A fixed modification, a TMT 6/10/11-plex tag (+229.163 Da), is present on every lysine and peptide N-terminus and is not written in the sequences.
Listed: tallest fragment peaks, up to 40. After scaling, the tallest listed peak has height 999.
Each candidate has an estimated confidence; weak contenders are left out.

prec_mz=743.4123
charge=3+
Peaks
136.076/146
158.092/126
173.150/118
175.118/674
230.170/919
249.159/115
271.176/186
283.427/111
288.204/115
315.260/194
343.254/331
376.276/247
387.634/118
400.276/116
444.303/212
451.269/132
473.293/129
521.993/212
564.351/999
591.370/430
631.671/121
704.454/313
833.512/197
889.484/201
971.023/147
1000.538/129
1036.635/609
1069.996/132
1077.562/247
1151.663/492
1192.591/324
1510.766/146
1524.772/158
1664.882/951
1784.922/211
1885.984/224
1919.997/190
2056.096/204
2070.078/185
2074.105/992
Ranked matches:
1. LTFLEEDDKDLYIR, secure
Modified residues: only the fixed ones; Elemental formula: C96[13C]8H164N20[15N]2O31; Calculated mass: 2227.2142 Da; Error: +0.4 ppm; Intensity explained: 72%; Cleavages seen: 10 of 13; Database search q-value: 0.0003; Protein's organism: Canis lupus; Residues the ladder does not order: E5-D7, K9-D10
Fragment ions: 136.076: imm(Y), 158.092: y1-NH3, 175.118: y1, 230.170: whole tag, 271.176: y2-NH3, 288.204: y2, 315.260: a1, 343.254: b1, 444.303: b2, 451.269: y3, 473.293: internal-DK, 564.351: y4, 591.370: b3, 704.454: b4, 889.484: b11++, 971.023: b12++, 1036.635: y6, 1077.562: b7, 1151.663: y7, 1192.591: b8, 1524.772: y10, 1664.882: b10, 1784.922: y12, 1885.984: y13

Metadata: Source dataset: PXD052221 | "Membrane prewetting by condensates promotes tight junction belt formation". Taxonomy: Canis lupus familiaris. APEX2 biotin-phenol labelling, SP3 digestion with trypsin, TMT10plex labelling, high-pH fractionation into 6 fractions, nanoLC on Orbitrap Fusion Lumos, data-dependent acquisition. Recorded for this sample: strain: MDCK-II. For digestion, trypsin was used. Acquisition instrument: Orbitrap Fusion Lumos.